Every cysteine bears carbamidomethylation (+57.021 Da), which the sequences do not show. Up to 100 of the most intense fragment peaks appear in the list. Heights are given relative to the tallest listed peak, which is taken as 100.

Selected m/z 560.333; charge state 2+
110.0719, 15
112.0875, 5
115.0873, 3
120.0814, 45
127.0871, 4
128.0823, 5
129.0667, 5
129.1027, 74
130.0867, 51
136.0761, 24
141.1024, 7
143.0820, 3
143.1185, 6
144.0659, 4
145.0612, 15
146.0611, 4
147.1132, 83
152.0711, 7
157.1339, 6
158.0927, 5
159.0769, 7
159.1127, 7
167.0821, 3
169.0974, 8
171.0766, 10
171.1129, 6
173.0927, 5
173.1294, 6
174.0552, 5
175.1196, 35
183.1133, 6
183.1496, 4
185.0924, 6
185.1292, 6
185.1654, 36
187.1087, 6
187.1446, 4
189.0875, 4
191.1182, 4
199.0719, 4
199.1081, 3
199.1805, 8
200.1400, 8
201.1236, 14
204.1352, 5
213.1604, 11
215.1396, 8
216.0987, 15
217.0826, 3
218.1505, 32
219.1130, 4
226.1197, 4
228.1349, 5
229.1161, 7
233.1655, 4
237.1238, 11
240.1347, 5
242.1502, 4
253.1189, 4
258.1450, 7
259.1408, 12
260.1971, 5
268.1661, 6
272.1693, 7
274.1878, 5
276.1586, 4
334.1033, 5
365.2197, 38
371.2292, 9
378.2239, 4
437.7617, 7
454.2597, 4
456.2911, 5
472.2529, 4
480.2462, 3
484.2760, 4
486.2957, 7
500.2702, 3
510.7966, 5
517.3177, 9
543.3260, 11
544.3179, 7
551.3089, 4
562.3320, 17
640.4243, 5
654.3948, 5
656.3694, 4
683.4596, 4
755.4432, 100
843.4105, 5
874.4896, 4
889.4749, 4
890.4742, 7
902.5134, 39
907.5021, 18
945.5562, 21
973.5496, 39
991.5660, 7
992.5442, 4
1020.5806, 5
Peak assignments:
112.09: immonium R-NH3
120.08: immonium F
129.10: y1-H2O
130.09: y1-NH3
147.11: y1
157.13: LA-CO internal
185.13: LA internal
185.17: a2
191.12: FA-CO internal
200.14: y2-H2O
201.12: y2-NH3
213.16: b2
218.15: y2
219.11: FA internal
365.22: y3
378.22: b7^2
454.26: y8^2
456.29: b4
480.25: y4
510.80: y9^2
755.44: b7
890.47: y8-NH3
902.51: b8
907.50: y8
945.56: a9
973.55: b9
1020.58: y9
Putative peptide: VISRLADFAK
Estimated confidence: secure
Formula: C51H86N14O14
Theoretical neutral mass: 1118.6448 Da
Bond coverage: 7 of 9
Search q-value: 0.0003
Protein match: Adenylosuccinate lyase (ADSL, P30566)
Position in protein: 138-147
Species: Homo sapiens
Residues whose order the peaks leave open: S3-R4, L5-A6

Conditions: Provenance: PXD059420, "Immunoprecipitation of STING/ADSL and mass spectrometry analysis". Origin (species): Homo sapiens. The sample: strain: BT-549; material: cells; genotype: Flag-STING expression; treatment: anti-Flag immunoprecipitation. The protease here was trypsin. Instrument: LTQ Orbitrap Elite; fragmentation: HCD.